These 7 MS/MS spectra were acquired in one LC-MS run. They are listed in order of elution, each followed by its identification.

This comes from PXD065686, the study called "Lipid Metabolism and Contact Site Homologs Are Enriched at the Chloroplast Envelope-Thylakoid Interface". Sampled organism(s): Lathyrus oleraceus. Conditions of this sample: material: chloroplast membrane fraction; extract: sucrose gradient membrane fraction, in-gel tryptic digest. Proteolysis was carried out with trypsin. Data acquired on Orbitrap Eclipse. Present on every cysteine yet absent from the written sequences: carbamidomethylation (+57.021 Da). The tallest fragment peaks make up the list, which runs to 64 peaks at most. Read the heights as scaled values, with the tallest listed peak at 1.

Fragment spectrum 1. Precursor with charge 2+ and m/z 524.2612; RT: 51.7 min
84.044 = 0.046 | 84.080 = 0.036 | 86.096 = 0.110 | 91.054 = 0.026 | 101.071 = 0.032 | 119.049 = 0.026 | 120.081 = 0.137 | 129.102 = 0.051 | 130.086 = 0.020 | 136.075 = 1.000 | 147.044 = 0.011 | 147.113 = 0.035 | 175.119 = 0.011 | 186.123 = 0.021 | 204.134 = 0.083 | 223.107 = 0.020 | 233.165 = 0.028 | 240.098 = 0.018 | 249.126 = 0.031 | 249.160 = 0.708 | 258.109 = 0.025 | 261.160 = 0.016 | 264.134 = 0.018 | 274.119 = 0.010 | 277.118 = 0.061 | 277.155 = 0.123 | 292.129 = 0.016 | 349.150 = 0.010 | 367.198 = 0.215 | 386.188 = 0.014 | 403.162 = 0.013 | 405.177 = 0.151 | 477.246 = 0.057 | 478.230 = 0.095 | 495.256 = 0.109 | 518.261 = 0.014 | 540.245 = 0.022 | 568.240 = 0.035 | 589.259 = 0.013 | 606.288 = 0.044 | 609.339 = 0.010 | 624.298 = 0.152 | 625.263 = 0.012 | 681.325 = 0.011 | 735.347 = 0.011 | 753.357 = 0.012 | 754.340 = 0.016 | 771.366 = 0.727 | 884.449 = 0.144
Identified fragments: [(84.044, "immonium E-H2O"), (84.080, "immonium K-NH3"), (86.096, "immonium L/I"), (101.071, "immonium Q"), (120.081, "immonium F"), (129.102, "y1-H2O"), (130.086, "y1-NH3"), (136.075, "immonium Y"), (147.113, "y1"), (186.123, "y2-H2O"), (204.134, "y2"), (233.165, "internal LF-CO"), (240.098, "internal EQ-H2O"), (249.160, "a2"), (258.109, "internal EQ"), (261.160, "internal LF"), (264.134, "internal QY-CO"), (277.118, "internal FE"), (277.155, "b2"), (292.129, "internal QY"), (349.150, "internal QYG"), (367.198, "y3"), (386.188, "y6(2+)"), (405.177, "internal FEQ"), (477.246, "y4-H2O"), (478.230, "y4-NH3"), (495.256, "y4"), (518.261, "internal LFEQ"), (568.240, "internal FEQY"), (606.288, "y5-H2O"), (624.298, "y5"), (681.325, "b5"), (753.357, "y6-H2O"), (754.340, "y6-NH3"), (771.366, "y6"), (884.449, "y7")]
Suggested sequence: YLFEQYGK (confidence 99%)
PTMs: none; Molecular formula: C51H70N10O14; Calculated monoisotopic mass: 1046.5073 Da; Error: +0.5 ppm; Intensity explained: 95%

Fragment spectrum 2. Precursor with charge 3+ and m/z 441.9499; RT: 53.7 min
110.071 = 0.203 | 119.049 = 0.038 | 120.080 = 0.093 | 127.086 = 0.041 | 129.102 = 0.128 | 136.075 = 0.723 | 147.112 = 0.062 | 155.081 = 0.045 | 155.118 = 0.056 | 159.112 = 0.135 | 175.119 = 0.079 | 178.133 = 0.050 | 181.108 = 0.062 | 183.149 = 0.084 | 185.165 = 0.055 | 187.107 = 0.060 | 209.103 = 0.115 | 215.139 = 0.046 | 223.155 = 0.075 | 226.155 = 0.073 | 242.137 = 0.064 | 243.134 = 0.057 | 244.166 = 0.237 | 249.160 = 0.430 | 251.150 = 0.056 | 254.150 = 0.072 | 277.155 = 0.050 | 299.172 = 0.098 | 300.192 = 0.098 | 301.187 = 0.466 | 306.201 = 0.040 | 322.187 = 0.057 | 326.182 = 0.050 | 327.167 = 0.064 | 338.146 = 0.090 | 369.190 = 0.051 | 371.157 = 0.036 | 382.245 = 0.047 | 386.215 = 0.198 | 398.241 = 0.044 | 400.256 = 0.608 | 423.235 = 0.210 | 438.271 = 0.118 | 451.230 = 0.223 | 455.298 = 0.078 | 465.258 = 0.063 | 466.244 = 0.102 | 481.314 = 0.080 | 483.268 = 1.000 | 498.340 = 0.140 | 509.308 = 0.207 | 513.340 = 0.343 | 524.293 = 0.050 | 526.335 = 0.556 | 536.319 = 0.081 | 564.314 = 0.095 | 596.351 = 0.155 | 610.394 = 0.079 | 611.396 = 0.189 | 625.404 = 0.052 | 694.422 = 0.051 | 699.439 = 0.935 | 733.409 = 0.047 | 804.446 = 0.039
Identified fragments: [(129.102, "y1-H2O"), (147.112, "y1"), (226.155, "y2-H2O"), (244.166, "y2"), (254.150, "internal VGP"), (299.172, "internal INA"), (300.192, "internal SVI"), (301.187, "y3"), (382.245, "y4-H2O"), (398.241, "internal VINA"), (400.256, "y4"), (438.271, "b4-NH3"), (455.298, "b4"), (498.340, "a5"), (509.308, "b5-NH3"), (513.340, "y5"), (526.335, "b5"), (625.404, "b6"), (694.422, "b7-H2O"), (699.439, "y7")]
Suggested sequence: KVINAVSVIVGPK (confidence 99%)
PTMs: none; Molecular formula: C61H110N16O16; Calculated monoisotopic mass: 1322.8286 Da; Error: -0.5 ppm; Intensity explained: 44%

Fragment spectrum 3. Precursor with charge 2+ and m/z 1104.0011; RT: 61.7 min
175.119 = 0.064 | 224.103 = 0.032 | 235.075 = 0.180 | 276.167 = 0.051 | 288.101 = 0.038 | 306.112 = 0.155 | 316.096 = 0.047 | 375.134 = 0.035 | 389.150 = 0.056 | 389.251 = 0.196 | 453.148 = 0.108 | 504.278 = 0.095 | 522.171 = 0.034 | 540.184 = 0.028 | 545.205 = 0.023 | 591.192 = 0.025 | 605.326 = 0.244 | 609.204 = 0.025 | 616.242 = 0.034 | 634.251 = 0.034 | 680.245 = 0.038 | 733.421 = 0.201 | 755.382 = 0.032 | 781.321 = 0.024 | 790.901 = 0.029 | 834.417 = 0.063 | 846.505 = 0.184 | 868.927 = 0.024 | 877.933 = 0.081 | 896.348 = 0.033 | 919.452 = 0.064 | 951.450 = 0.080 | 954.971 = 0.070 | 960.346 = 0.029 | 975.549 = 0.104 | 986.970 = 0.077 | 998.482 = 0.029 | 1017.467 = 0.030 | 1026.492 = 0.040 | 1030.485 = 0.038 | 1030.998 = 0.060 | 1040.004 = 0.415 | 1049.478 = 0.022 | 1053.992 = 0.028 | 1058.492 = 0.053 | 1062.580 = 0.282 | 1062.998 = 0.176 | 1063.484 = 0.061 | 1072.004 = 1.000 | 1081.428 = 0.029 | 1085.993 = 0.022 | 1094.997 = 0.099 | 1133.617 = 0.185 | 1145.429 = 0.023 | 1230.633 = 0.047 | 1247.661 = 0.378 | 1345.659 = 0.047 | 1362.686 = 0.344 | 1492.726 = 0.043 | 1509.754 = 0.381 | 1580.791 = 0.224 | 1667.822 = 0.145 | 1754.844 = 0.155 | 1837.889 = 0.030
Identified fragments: [(175.119, "y1"), (235.075, "b2"), (276.167, "y2"), (288.101, "b3-H2O"), (306.112, "b3"), (389.150, "b4-CH4SO"), (389.251, "y3"), (453.148, "b4"), (504.278, "y4"), (522.171, "b5-H2O"), (540.184, "b5"), (605.326, "y5"), (609.204, "b6-H2O"), (634.251, "b7-CH4SO"), (680.245, "b7-H2O"), (733.421, "y6"), (755.382, "y13(2+)"), (781.321, "b8-CH4SO"), (790.901, "y14(2+)"), (834.417, "y15(2+)"), (846.505, "y7"), (868.927, "y16-H2O(2+)"), (877.933, "y16(2+)"), (896.348, "b9-CH4SO"), (919.452, "y17-CH4SO(2+)"), (951.450, "y17(2+)"), (954.971, "y18-CH4SO(2+)"), (960.346, "b9"), (975.549, "y8"), (986.970, "y18(2+)"), (998.482, "y19-CH4SO(2+)"), (1030.485, "y19(2+)"), (1062.580, "y9"), (1072.004, "p-CH4SO(2+)"), (1081.428, "b11-CH4SO"), (1094.997, "p-H2O(2+)"), (1133.617, "y10"), (1145.429, "b11"), (1230.633, "y11-NH3"), (1247.661, "y11"), (1345.659, "y12-NH3"), (1362.686, "y12"), (1492.726, "y13-NH3"), (1509.754, "y13"), (1580.791, "y14"), (1667.822, "y15"), (1754.844, "y16"), (1837.889, "y17-CH4SO")]
Suggested sequence: M[Oxidation]SAM[Oxidation]SSAFDNASELKTDLTR (confidence 99%)
PTMs: oxidation on M1 and oxidation on M4; Molecular formula: C89H147N25O36S2; Calculated monoisotopic mass: 2205.9882 Da; Error: -0.2 ppm; Intensity explained: 84%

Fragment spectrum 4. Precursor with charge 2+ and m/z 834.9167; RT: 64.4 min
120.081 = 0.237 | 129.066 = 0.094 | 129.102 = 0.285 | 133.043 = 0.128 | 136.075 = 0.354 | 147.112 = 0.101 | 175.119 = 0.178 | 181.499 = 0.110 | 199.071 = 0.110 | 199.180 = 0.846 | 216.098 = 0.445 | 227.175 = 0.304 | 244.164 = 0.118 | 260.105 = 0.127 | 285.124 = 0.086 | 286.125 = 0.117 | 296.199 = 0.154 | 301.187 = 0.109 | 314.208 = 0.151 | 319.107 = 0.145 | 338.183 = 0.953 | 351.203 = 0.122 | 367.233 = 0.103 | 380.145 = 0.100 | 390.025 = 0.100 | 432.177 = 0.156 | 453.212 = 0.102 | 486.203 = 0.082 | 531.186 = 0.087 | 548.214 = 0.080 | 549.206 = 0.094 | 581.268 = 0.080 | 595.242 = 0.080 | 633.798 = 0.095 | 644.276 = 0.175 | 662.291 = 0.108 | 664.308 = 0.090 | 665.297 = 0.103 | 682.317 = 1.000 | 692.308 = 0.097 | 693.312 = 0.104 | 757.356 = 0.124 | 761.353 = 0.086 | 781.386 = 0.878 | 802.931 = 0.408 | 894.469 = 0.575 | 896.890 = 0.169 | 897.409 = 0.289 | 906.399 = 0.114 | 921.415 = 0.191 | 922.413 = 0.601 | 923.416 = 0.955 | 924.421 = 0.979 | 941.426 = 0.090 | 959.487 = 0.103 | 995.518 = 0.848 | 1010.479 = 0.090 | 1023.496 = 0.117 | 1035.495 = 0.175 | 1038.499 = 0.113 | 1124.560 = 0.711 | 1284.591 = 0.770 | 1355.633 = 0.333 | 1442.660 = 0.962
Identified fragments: [(133.043, "immonium C(cam)"), (136.075, "immonium Y"), (175.119, "y1"), (199.180, "a2"), (227.175, "b2"), (296.199, "b3-H2O"), (314.208, "b3"), (319.107, "internal SAC"), (338.183, "y2"), (367.233, "b4-H2O"), (453.212, "y3"), (581.268, "y4"), (633.798, "y10-H2O(2+)"), (664.308, "y5-H2O"), (682.317, "y5"), (757.356, "b7-H2O"), (781.386, "y6"), (894.469, "y7"), (995.518, "y8"), (1124.560, "y9"), (1284.591, "y10"), (1355.633, "y11"), (1442.660, "y12")]
Suggested sequence: LISACETLVTQDYR (confidence 99%)
PTMs: only the fixed ones; Molecular formula: C71H117N19O25S; Calculated monoisotopic mass: 1667.8189 Da; Error: -0.0 ppm; Intensity explained: 56%

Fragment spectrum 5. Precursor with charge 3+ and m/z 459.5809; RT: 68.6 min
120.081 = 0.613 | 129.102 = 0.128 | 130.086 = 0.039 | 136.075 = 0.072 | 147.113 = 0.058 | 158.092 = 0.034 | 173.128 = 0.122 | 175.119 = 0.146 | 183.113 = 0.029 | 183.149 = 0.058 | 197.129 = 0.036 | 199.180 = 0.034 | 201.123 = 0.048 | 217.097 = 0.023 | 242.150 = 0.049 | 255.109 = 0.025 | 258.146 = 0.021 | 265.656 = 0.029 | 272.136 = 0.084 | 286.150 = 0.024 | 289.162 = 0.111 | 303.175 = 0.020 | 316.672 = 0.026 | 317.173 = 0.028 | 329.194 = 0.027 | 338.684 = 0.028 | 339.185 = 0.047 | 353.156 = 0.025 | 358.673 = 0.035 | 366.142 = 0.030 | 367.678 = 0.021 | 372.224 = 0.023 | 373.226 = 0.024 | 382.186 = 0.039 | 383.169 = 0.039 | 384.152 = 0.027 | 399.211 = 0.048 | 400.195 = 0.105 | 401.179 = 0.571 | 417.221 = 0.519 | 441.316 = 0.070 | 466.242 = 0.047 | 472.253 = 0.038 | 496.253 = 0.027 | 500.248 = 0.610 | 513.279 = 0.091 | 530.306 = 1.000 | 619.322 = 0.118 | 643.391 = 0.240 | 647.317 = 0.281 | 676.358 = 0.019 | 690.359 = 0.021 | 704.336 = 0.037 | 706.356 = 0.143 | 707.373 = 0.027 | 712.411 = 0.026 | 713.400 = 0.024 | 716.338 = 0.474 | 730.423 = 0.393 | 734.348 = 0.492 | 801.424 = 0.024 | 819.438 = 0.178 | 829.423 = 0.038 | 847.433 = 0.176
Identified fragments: [(120.081, "immonium F"), (158.092, "y1-NH3"), (173.128, "internal SI-CO"), (175.119, "y1"), (183.113, "internal SI-H2O"), (201.123, "internal SI"), (242.150, "internal LQ"), (265.656, "y4(2+)"), (272.136, "y2-NH3"), (286.150, "b2"), (289.162, "y2"), (358.673, "b6-H2O(2+)"), (367.678, "b6(2+)"), (383.169, "b3-H2O"), (384.152, "b3-NH3"), (399.211, "y3-H2O"), (400.195, "y3-NH3"), (401.179, "b3"), (417.221, "y3"), (472.253, "b8-NH3(2+)"), (500.248, "b4"), (513.279, "y4-NH3"), (530.306, "y4"), (619.322, "a5"), (643.391, "y5"), (647.317, "b5"), (706.356, "a6"), (712.411, "y6-H2O"), (713.400, "y6-NH3"), (716.338, "b6-H2O"), (730.423, "y6"), (734.348, "b6"), (819.438, "a7"), (829.423, "b7-H2O"), (847.433, "b7")]
Suggested sequence: REDVFSILQNR (confidence 99%)
PTMs: none; Molecular formula: C59H97N19O19; Calculated monoisotopic mass: 1375.7208 Da; Error: +0.0 ppm; Intensity explained: 87%

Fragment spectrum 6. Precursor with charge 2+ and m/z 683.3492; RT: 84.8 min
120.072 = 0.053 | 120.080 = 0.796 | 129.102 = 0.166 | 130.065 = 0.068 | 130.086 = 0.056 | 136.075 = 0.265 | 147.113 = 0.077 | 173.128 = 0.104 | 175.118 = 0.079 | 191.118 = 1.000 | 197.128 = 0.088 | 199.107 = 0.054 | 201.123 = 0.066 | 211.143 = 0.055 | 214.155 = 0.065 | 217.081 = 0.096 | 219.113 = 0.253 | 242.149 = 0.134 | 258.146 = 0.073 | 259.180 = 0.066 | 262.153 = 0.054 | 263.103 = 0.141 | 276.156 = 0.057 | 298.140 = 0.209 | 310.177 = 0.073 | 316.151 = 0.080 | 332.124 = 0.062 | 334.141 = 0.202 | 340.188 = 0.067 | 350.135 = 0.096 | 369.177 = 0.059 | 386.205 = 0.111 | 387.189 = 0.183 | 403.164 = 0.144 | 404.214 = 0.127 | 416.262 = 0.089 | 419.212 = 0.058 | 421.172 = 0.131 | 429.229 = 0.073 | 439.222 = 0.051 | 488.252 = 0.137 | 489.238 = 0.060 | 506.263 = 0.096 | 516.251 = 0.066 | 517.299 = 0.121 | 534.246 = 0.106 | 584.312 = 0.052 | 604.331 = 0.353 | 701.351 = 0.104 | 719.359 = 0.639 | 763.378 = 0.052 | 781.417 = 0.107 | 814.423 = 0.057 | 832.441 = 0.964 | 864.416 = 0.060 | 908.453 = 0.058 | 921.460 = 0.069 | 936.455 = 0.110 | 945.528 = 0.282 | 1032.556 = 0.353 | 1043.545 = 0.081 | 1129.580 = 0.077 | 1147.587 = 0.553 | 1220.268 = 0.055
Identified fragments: [(120.080, "immonium F"), (129.102, "y1-H2O"), (130.086, "y1-NH3"), (147.113, "y1"), (173.128, "internal SL-CO"), (191.118, "a2"), (201.123, "internal SL"), (214.155, "internal LQ-CO"), (219.113, "b2"), (242.149, "internal LQ"), (258.146, "y2-H2O"), (263.103, "internal FD"), (276.156, "y2"), (298.140, "internal DSL-H2O"), (316.151, "internal DSL"), (332.124, "internal FDS-H2O"), (334.141, "b3"), (350.135, "internal FDS"), (386.205, "y3-H2O"), (387.189, "y3-NH3"), (403.164, "b4-H2O"), (404.214, "y3"), (421.172, "b4"), (516.251, "b5-H2O"), (517.299, "y4"), (604.331, "y5"), (701.351, "y6-H2O"), (719.359, "y6"), (832.441, "y7"), (945.528, "y8"), (1032.556, "y9"), (1129.580, "y10-H2O"), (1147.587, "y10")]
Suggested sequence: AFDSLLDSLQEK (confidence 99%)
PTMs: none; Molecular formula: C60H96N14O22; Calculated monoisotopic mass: 1364.6824 Da; Error: +1.1 ppm; Intensity explained: 76%

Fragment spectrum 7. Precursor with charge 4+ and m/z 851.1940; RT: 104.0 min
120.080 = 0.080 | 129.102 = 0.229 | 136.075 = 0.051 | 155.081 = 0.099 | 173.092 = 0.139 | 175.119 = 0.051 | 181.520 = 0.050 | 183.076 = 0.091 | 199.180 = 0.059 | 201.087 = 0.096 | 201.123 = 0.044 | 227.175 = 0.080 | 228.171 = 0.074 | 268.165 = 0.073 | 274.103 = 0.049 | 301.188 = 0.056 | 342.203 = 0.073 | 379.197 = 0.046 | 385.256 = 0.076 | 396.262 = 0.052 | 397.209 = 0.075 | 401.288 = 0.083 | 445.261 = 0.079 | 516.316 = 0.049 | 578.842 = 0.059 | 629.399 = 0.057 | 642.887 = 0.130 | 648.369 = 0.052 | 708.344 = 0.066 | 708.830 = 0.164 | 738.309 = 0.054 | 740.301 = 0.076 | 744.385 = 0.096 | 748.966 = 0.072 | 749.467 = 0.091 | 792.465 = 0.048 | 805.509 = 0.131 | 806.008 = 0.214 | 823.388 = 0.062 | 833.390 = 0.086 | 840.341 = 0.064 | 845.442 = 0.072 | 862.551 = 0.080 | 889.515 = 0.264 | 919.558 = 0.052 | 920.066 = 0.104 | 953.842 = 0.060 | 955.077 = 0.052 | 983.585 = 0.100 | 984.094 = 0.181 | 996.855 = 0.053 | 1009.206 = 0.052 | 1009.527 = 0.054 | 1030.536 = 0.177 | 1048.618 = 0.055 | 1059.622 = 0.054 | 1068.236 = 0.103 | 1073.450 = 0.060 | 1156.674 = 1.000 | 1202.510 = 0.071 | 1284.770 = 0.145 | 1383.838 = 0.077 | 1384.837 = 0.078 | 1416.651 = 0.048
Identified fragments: [(136.075, "immonium Y"), (155.081, "internal PG"), (173.092, "a2"), (175.119, "y1"), (183.076, "b2-H2O"), (199.180, "internal IL-CO"), (201.087, "b2"), (227.175, "internal IL"), (228.171, "internal VK"), (268.165, "internal PGL"), (274.103, "internal SEG"), (342.203, "internal DIL"), (396.262, "internal KPGL"), (397.209, "b4-H2O"), (401.288, "y3"), (445.261, "y7(2+)"), (516.316, "y4"), (578.842, "y10(2+)"), (629.399, "y5"), (642.887, "y11(2+)"), (738.309, "b13-H2O(2+)"), (748.966, "y13(2+)"), (749.467, "y13(2+) M+1"), (792.465, "y6"), (805.509, "y14(2+)"), (806.008, "y14(2+) M+1"), (840.341, "b15(2+)"), (889.515, "y7"), (919.558, "y16(2+)"), (920.066, "y16(2+) M+1"), (955.077, "y17(2+)"), (983.585, "y18(2+)"), (984.094, "y18(2+) M+1"), (1059.622, "y9"), (1073.450, "b9-H2O"), (1156.674, "y10"), (1202.510, "b10-H2O"), (1284.770, "y11"), (1383.838, "y12"), (1384.837, "y12 M+1")]
Suggested sequence: EALTEM[Oxidation]REDESEGADILLVKPGLPYLDIIR (confidence 99%)
PTMs: oxidation on M6; Molecular formula: C149H245N37O51S; Calculated monoisotopic mass: 3400.7436 Da; Error: +1.0 ppm; Intensity explained: 70%